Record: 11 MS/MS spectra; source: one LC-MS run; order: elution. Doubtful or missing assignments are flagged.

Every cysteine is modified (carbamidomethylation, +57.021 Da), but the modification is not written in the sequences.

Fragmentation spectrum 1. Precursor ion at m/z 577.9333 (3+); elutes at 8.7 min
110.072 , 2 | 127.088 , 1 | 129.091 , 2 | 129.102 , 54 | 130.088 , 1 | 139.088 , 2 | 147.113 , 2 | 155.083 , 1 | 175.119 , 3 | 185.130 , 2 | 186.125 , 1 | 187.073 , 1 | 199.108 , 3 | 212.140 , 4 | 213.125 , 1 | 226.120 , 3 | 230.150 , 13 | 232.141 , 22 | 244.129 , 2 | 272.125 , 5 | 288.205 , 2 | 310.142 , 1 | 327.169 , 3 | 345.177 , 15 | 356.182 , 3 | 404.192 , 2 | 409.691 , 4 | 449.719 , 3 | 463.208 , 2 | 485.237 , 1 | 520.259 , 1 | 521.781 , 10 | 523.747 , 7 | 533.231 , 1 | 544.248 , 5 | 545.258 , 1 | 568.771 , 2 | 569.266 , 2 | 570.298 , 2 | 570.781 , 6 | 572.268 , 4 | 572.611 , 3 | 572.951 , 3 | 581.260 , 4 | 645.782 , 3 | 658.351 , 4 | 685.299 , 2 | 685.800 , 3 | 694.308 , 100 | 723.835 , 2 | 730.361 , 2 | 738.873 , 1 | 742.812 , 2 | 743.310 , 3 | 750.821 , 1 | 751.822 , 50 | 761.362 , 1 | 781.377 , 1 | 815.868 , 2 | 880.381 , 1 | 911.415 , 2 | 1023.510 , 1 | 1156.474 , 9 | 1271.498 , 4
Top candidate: TKDPEDLDREEGN(deam)GR
ID confidence: 0.99
Competing matches: -
Formula: C68H110N22O31 | Taxon: Mus musculus
Fragment annotation: 694.308 = y12++, 751.822 = y13++, 232.141 = y2, 345.177 = b3, 230.150 = b2, 523.747 = y9++, 544.248 = y14+++, 581.260 = y10++, 409.691 = y7++, 212.140 = b2-H2O, 685.800 = y12-NH3++, 743.310 = y13-NH3++, 327.169 = b3-H2O, 645.782 = y11++, 175.119 = y1, 463.208 = y12+++, 244.129 = internal KD, 685.299 = y12-H2O++, 815.868 = y14++, 742.812 = y13-H2O++, 404.192 = y4, 750.821 = b13++, 533.231 = y5, 187.073 = internal EG, 213.125 = b2-NH3, 781.377 = b7-H2O

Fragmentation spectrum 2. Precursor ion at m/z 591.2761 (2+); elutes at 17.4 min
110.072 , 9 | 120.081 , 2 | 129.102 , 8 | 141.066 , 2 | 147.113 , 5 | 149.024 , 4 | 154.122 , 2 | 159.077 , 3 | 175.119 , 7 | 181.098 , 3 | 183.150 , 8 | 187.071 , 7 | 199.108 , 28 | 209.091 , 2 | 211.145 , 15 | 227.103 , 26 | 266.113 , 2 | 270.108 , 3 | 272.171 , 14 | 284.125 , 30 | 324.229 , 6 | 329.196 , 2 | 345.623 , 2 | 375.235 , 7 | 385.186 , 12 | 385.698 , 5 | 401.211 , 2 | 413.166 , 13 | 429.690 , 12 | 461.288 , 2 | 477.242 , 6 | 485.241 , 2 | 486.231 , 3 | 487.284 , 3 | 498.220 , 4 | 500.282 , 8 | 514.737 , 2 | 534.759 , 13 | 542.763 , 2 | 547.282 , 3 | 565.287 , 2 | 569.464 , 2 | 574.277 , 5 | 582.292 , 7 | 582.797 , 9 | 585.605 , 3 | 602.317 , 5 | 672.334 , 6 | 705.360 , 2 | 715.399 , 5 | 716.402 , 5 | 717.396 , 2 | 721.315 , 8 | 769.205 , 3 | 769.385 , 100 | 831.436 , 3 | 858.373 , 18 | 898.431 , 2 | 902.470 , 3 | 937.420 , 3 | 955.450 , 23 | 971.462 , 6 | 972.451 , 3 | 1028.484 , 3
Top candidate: (+26)-EAGEPGDVEPR
ID confidence: 0.85
Competing matches: another sequence or form [0.15]
Taxon: Mus musculus
Fragment annotation: 769.385 = y7, 284.125 = b3, 199.108 = a2, 227.103 = b2, 955.450 = y9, 272.171 = y2, 413.166 = b4, 500.282 = y4, 175.119 = y1, 187.071 = internal GE, 672.334 = y6, 498.220 = internal PGDVE, 159.077 = internal GE-CO, 270.108 = internal PGD, 898.431 = y8, 209.091 = b2-H2O, 401.211 = y3, 266.113 = b3-H2O

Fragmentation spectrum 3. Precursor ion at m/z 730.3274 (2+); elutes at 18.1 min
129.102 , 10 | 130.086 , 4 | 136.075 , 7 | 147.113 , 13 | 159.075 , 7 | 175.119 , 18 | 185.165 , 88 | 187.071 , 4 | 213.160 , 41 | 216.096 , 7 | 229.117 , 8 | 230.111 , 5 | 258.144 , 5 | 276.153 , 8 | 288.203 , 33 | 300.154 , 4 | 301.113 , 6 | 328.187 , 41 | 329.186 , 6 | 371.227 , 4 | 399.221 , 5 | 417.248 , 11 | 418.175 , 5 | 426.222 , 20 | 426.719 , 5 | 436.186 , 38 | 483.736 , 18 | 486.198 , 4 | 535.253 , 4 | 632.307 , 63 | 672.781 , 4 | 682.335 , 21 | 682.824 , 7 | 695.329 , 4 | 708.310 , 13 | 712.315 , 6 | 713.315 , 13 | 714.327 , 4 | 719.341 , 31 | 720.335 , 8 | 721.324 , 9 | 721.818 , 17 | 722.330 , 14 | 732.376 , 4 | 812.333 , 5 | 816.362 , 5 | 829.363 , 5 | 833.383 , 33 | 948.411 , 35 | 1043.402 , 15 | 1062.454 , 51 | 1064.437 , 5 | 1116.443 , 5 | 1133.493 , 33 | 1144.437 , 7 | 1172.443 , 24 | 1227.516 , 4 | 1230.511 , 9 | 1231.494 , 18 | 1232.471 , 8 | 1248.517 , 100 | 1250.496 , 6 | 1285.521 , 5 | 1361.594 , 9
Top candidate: TNYN(deam)DRYDEIR
ID confidence: 0.98
Competing matches: -
Formula: C61H90N18O24 | Taxon: Mus musculus
Fragment annotation: 288.203 = y2, 1172.443 = b9, 426.222 = y6++, 175.119 = y1, 483.736 = y7++, 721.818 = prec-NH3++, 1043.402 = b8, 417.248 = y3, 721.324 = prec-H2O++, 216.096 = b2, 136.075 = Imm-Y, 1285.521 = b10, 695.329 = y5, 1227.516 = y9-NH3

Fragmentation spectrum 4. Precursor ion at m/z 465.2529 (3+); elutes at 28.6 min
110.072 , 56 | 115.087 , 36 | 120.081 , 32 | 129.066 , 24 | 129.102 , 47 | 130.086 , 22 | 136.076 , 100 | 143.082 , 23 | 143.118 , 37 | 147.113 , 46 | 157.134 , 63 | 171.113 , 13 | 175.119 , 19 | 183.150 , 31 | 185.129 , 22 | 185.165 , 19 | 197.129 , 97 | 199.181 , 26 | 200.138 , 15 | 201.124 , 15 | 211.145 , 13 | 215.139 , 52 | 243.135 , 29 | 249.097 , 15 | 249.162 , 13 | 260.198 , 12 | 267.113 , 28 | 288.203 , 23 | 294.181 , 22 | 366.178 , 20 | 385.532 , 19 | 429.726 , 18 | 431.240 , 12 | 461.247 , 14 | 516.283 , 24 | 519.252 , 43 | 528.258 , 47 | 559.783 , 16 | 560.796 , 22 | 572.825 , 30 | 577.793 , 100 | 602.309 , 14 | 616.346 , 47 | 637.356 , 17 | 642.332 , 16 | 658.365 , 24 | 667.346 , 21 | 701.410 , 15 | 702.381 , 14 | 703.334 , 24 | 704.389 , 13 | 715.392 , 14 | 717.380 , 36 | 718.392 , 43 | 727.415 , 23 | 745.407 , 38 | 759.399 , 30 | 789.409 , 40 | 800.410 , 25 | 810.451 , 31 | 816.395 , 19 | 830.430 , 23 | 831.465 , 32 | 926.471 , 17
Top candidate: AALEAQNALHN(deam)IK
ID confidence: 0.30
Competing matches: AALEAQN(deam)ALHNIK [0.20]; another sequence or form [0.50]
Localization is not certain.
Fragment annotation for the first candidate: 110.072 = Imm-H, 129.102 = y1-H2O, 147.113 = y1, 115.087 = a2, 810.451 = y7, 143.082 = b2, 560.796 = y10-H2O++, 130.086 = y1-NH3, 461.247 = y8-NH3++, 260.198 = y2

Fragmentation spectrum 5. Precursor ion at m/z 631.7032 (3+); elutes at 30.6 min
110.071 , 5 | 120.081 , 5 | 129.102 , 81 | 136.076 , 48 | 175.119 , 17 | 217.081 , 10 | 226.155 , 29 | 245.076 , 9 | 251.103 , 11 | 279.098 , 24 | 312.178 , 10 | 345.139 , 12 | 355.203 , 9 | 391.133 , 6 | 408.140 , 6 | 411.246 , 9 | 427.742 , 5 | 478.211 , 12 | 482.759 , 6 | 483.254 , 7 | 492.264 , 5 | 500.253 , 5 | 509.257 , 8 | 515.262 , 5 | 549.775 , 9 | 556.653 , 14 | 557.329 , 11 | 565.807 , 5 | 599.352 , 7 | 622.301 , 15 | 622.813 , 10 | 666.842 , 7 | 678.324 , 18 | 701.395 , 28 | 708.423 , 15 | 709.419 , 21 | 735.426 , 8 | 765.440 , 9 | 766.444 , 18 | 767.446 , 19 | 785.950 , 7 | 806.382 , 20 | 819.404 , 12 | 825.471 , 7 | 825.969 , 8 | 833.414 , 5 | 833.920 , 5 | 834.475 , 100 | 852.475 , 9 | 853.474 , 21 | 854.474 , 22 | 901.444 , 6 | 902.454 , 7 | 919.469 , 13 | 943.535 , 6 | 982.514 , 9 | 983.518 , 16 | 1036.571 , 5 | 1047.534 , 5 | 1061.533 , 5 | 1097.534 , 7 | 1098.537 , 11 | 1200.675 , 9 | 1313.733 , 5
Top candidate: PKPTGVLGTVNKPLSATGR
ID confidence: 0.90
Competing matches: -
Formula: C83H145N25O25 | Taxon: Mus musculus
Fragment annotation: 834.475 = y17++, 226.155 = b2, 701.395 = y7, 175.119 = y1, 556.653 = y17+++, 1200.675 = y12, 735.426 = y15++, 825.969 = y17-NH3++, 825.471 = y17-H2O++, 599.352 = y18+++, 785.950 = y16++, 943.535 = y9

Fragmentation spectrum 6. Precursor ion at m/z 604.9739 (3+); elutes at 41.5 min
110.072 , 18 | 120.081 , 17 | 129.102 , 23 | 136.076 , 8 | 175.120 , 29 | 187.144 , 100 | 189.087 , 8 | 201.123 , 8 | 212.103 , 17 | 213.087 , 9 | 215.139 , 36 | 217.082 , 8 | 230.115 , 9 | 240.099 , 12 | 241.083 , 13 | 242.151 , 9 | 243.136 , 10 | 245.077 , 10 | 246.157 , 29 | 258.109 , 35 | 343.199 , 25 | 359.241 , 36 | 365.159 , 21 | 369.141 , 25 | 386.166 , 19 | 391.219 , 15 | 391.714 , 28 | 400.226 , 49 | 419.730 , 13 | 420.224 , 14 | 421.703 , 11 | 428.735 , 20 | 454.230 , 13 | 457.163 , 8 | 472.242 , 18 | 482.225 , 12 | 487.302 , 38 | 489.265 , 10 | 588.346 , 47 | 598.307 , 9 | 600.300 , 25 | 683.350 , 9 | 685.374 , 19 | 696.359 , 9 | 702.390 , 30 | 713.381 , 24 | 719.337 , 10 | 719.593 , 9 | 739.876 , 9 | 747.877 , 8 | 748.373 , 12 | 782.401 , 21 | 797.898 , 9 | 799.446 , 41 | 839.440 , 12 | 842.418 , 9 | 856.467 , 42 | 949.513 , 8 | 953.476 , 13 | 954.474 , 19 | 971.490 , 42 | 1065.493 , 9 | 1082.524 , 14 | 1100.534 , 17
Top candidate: TLQEQLEN(deam)GPNTQLAR
ID confidence: 0.99
Competing matches: -
Formula: C75H125N23O29 | Taxon: Mus musculus
Fragment annotation: 187.144 = a2, 400.226 = y7++, 588.346 = y5, 971.490 = y9, 856.467 = y8, 799.446 = y7, 487.302 = y4, 359.241 = y3, 215.139 = b2, 258.109 = internal QE, 702.390 = y6, 175.120 = y1, 246.157 = y2, 391.714 = y7-NH3++, 600.300 = b5, 343.199 = b3, 713.381 = b6, 428.735 = y8++, 386.166 = internal QEQ, 685.374 = y6-NH3, 954.474 = y9-NH3, 472.242 = b4, 212.103 = internal PN, 1100.534 = y10, 391.219 = y7-H2O++, 420.224 = y8-NH3++, 1082.524 = y10-H2O, 454.230 = b4-H2O, 953.476 = y9-H2O, 419.730 = y8-H2O++, 839.440 = y8-NH3, 240.099 = internal QE-H2O, 243.136 = internal LE, 245.077 = internal EN(deam), 696.359 = b6-NH3, 230.115 = internal TQ, 598.307 = y11-H2O++, 842.418 = b7, 242.151 = internal LQ, 217.082 = internal EN(deam)-CO

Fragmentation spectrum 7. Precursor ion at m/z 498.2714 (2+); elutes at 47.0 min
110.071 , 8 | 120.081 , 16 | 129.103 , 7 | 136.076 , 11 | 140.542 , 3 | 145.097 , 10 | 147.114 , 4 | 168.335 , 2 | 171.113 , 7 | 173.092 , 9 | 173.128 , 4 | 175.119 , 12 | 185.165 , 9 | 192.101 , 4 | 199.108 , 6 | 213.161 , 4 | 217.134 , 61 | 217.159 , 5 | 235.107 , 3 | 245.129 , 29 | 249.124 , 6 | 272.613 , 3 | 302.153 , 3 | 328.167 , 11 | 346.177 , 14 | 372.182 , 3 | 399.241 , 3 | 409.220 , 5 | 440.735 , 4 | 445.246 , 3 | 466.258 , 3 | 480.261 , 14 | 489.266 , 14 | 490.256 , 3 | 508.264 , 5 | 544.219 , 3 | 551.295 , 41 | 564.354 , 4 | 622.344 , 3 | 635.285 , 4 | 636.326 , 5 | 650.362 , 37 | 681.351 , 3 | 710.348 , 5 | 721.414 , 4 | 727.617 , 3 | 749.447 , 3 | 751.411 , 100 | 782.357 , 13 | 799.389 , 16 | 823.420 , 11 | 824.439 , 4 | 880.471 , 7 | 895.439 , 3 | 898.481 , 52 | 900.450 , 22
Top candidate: PFTVAASFR
ID confidence: 0.99
Competing matches: -
Formula: C47H70N12O12 | Taxon: Mus musculus
Fragment annotation: 751.411 = y7, 217.134 = a2, 898.481 = y8, 551.295 = y5, 650.362 = y6, 245.129 = b2, 120.081 = Imm-F, 489.266 = prec-H2O++, 346.177 = b3, 480.261 = y4, 175.119 = y1, 328.167 = b3-H2O, 171.113 = internal VA, 880.471 = y8-H2O, 249.124 = internal FT, 409.220 = y3, 440.735 = y8-H2O++, 445.246 = b4, 235.107 = internal SF

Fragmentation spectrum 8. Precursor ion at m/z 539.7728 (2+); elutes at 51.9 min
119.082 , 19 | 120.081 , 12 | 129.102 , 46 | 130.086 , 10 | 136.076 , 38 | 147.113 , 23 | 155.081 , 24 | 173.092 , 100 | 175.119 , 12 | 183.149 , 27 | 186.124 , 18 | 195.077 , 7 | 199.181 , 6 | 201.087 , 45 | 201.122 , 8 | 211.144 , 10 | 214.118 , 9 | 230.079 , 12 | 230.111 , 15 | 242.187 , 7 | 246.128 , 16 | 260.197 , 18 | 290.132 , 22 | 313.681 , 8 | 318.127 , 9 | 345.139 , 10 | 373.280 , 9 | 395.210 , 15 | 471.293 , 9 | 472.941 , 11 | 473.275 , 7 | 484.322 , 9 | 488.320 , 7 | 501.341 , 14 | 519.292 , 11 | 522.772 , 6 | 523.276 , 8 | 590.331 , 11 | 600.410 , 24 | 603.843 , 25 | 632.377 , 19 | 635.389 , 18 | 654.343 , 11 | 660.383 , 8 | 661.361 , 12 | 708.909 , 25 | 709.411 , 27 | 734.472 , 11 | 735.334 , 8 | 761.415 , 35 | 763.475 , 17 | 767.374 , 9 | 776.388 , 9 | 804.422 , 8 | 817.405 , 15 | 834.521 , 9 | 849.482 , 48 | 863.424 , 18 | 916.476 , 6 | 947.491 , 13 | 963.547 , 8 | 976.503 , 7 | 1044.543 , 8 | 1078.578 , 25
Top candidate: MWELSAVSR
ID confidence: 0.90
Competing matches: -
Formula: C47H75N13O14S
Fragment annotation: 761.415 = y7, 290.132 = a2, 632.377 = y6, 817.405 = b7, 947.491 = y8, 175.119 = y1, 519.292 = y5, 318.127 = b2

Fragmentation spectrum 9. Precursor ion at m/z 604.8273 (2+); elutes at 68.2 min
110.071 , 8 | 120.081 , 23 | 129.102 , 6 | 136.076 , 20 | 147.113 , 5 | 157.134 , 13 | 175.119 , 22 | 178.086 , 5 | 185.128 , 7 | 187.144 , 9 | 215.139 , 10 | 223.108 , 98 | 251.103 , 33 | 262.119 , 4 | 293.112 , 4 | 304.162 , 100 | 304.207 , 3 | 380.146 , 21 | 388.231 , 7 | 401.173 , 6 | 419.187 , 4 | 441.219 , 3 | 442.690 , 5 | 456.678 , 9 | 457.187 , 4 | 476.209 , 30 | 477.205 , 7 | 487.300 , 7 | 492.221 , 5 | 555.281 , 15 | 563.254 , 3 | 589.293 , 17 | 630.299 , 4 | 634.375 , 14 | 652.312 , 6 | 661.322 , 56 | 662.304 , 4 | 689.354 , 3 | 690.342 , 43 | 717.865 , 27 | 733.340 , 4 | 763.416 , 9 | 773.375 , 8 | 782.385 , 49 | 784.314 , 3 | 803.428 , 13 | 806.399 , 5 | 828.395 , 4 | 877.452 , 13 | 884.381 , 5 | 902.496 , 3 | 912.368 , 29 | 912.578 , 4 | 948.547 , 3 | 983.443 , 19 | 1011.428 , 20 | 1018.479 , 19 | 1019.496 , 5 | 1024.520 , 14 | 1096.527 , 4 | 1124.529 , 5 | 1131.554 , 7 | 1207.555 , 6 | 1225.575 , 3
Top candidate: ALFNEFVAAAR
ID confidence: 0.90
Competing matches: -
Formula: C56H85N15O15 | Taxon: Mus musculus
Fragment annotation: 120.081 = Imm-F, 175.119 = y1, 1024.520 = y9, 634.375 = y6, 157.134 = a2, 877.452 = y8, 763.416 = y7, 185.128 = b2, 487.300 = y5, 388.231 = y4, 304.207 = a3

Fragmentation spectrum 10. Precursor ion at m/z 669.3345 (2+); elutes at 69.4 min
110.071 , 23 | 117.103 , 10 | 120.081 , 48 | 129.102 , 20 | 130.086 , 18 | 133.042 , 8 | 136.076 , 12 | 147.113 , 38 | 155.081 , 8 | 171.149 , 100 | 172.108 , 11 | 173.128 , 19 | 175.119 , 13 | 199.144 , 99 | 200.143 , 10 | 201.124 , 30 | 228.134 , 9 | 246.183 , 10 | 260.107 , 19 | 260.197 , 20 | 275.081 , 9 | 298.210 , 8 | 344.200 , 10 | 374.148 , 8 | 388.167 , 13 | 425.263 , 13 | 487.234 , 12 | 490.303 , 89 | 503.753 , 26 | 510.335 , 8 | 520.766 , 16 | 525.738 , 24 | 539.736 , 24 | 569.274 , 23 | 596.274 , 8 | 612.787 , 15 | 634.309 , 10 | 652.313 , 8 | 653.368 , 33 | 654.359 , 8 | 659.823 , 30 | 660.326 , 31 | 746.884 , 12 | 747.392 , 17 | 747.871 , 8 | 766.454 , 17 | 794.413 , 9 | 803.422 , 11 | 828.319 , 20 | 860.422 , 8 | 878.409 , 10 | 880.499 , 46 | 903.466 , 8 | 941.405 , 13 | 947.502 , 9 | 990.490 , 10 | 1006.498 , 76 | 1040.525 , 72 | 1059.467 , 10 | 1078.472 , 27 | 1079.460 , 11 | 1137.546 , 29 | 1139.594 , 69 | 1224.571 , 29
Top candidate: ISMPDFDLHLK with a sodium ion in place of a proton (+21.982 Da); the site is not settled
ID confidence: 0.90
Competing matches: -
Taxon: Mus musculus
Fragment annotation: 1006.498 = y8, 120.081 = Imm-F, 147.113 = y1, 660.326 = prec-H2O++, 201.124 = b2, 1137.546 = y9, 1224.571 = y10, 1078.472 = b9, 503.753 = y8++, 539.736 = b9++, 110.071 = Imm-H, 569.274 = y9++, 260.197 = y2, 828.319 = b7, 129.102 = y1-H2O, 173.128 = a2, 130.086 = y1-NH3, 612.787 = y10++, 941.405 = b8, 794.413 = y6, 596.274 = b10++, 510.335 = y4

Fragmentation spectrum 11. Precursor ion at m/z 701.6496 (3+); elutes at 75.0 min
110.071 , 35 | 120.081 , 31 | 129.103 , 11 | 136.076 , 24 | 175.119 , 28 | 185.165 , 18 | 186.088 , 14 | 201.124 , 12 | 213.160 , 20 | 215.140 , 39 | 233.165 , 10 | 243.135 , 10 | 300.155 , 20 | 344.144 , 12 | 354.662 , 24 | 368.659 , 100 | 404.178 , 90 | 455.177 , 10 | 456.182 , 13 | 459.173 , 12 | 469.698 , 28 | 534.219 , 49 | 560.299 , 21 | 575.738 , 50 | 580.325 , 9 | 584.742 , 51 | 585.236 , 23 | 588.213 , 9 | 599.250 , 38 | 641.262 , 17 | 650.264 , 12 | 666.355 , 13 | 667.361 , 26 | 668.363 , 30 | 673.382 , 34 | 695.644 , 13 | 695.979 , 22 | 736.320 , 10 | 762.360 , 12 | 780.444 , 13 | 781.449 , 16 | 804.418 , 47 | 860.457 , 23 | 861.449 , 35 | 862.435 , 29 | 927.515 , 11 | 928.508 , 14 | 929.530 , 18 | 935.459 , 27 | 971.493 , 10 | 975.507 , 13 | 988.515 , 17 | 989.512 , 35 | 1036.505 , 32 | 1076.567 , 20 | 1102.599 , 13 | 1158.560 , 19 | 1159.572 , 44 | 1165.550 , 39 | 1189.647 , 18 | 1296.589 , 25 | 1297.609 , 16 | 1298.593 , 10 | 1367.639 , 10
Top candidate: (+26)-PSQMEHAMETMMLTFHR
ID confidence: 0.60
Competing matches: another sequence or form [0.40]
Fragment annotation: 368.659 = b6++, 404.178 = b7++, 584.742 = b10++, 575.738 = b10-H2O++, 534.219 = b9++, 804.418 = y6, 1165.550 = y9, 215.140 = internal LT, 599.250 = b5, 110.071 = Imm-H, 673.382 = y5, 1036.505 = y8, 120.081 = Imm-F, 175.119 = y1, 469.698 = b8++, 935.459 = y7, 1296.589 = y10, 695.979 = prec-NH3+++, 560.299 = y4, 641.262 = b11-H2O++, 695.644 = prec-H2O+++, 650.264 = b11++, 1367.639 = y11, 736.320 = b6

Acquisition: The sample is from Mus musculus. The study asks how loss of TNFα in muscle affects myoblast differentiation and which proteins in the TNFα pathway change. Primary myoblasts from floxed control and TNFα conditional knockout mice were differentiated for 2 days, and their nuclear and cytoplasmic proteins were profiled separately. The sample: material: primary myoblasts; genotype: floxed control (Tnf flox); time: 2 days differentiation; extract: nuclear protein fraction. The proteins had been digested by trypsin. Fragmentation by HCD; spectra measured on Orbitrap Exploris 480.